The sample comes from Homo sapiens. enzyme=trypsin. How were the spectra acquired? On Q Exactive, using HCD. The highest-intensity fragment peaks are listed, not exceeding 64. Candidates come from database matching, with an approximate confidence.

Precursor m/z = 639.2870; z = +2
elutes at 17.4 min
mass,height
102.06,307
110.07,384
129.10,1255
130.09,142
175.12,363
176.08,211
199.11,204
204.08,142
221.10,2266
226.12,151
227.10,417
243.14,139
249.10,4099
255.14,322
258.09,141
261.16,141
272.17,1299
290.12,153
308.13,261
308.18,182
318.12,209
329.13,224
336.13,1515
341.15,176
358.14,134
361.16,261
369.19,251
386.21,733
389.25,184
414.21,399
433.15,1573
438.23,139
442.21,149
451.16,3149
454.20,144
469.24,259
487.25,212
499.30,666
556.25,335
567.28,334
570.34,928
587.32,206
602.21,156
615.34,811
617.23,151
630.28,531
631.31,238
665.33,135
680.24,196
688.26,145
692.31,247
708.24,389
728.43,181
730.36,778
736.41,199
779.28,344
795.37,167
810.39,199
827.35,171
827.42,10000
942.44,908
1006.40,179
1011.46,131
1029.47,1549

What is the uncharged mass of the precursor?
Using (m/z − 1.00728) × 2, the mass is 1276.559 Da.

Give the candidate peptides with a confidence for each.
* [-17.0265]-QHSDPC[+57.0215]ALNPR [confident, 99%]

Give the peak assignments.
ion	m/z
y1 +R	175.12
y2 +P	272.17
y3 +N	386.21
y4 +L	499.30
y5 +A	570.34
y6 +C[+57.0215]	730.36
y7 +P	827.42
y7²⁺	414.21
y8 +D	942.44
y9 +S	1029.47
b2 +[-17.0265]-QH	249.10
b3 +S	336.13
b4 +D	451.16
b6 +PC[+57.0215]	708.24
b7 +A	779.28
b9 +LN	1006.40
y2-NH3	255.14
y3-NH3	369.19
y7-NH3	810.39
y9-H2O	1011.46
b3-H2O	318.12
b4-H2O	433.15
a2	221.10
a3	308.13
a6	680.24
precursor-H2O²⁺	630.28
int. PC[+57.0215]	258.09
int. PC[+57.0215]A	329.13
int. PC[+57.0215]AL	442.21
int. PC[+57.0215]ALN	556.25
imm(H)	110.07

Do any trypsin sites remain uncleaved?
There are none.

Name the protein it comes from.
von Willebrand factor (VWF, P04275), residues 565 to 575.

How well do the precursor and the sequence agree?
Theoretical m/z 639.2882; mass error -1.9 ppm.

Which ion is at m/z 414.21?
m/z 414.21, ion y7²⁺, the last 7 residues (PCALNPR), charge 2+.